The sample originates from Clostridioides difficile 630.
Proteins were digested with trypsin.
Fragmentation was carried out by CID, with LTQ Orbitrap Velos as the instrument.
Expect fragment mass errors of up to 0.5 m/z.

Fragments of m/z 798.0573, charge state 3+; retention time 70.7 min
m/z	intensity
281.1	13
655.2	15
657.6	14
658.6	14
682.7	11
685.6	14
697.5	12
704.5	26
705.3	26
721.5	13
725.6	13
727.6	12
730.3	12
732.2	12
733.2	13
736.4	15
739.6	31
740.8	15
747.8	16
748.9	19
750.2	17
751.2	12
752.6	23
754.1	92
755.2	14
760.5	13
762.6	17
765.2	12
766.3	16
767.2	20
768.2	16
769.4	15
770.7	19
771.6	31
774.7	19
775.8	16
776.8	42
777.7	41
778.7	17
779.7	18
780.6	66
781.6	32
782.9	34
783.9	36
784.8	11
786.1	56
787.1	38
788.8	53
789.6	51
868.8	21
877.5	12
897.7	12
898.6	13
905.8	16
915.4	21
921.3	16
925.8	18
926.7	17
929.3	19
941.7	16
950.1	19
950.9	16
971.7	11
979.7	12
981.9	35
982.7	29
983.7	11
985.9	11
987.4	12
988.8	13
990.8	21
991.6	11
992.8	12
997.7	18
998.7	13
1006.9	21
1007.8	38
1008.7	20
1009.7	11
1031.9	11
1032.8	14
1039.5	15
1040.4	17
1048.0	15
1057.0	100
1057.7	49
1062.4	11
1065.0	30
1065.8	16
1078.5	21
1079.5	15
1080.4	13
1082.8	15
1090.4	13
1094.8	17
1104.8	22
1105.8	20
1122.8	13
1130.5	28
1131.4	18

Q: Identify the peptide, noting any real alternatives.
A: {"TLVVGLTEKYPLYEEYNVM(+15.99)D": 0.99}

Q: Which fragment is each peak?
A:
m/z 281.1: y2
m/z 739.6: b13++
m/z 786.1: y6
m/z 868.8: b15++
m/z 905.8: y14++
m/z 915.4: y7
m/z 941.7: b9
m/z 950.1: b16++
m/z 990.8: y16++
m/z 1057.0: b18++
m/z 1078.5: y8
m/z 1079.5: y8 13C
m/z 1104.8: b10

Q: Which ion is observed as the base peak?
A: Ion: b18++. m/z: 1057.0. Corresponds to the first 18 residues (TLVVGLTEKYPLYEEYNV), charge 2+.

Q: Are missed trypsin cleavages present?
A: Count: 1. Location: after K9.

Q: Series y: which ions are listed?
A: y2, y6, y7, y8, y14 and y16.